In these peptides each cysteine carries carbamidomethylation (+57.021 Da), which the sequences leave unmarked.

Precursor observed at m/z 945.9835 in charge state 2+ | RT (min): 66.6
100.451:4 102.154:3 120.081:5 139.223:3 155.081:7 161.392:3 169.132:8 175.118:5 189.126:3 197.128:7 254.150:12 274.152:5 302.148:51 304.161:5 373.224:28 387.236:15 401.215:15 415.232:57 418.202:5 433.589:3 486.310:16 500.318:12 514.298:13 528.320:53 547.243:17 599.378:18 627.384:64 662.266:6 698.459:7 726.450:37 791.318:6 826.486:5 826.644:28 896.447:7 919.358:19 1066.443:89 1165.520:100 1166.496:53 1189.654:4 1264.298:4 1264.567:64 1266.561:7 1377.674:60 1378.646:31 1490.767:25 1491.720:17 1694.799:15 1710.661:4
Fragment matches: 175.118 y1, 304.161 y2, 418.202 y3, 547.243 y4, 662.266 y5, 791.318 y6, 919.358 y7, 1066.443 y8, 1165.520 y9, 1264.567 y10, 1377.674 y11, 1490.767 y12, 896.447 y15++, 197.128 b2, 254.150 b3, 401.215 b4, 514.298 b5, 627.384 b6, 726.450 b7, 169.132 a2, 373.224 a4, 698.459 a7, 155.081 PG internal, 302.148 PGF internal, 415.232 PGFL internal, 528.320 PGFLL internal, 120.081 F immonium
Match: VPGFLLVVFQEDENER
Estimated confidence: 99%
Mods: none
Molecular formula: C86H131N21O27
Calculated monoisotopic mass: 1889.9523 Da
Share of listed intensity explained: 75%
Backbone bonds with an ion: 15 of 15
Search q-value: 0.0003
Protein match: Putative NAD(P)H nitroreductase YfhC (yfhC, O31571)
Organism: Bacillus subtilis
Observed mass: 1889.952 Da
Order taken from the database: none

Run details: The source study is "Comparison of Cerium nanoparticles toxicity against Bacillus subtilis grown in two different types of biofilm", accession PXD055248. The sample is from Bacillus subtilis. Sample conditions: strain: NCIB3610. Proteolysis: trypsin. Instrument: Q Exactive.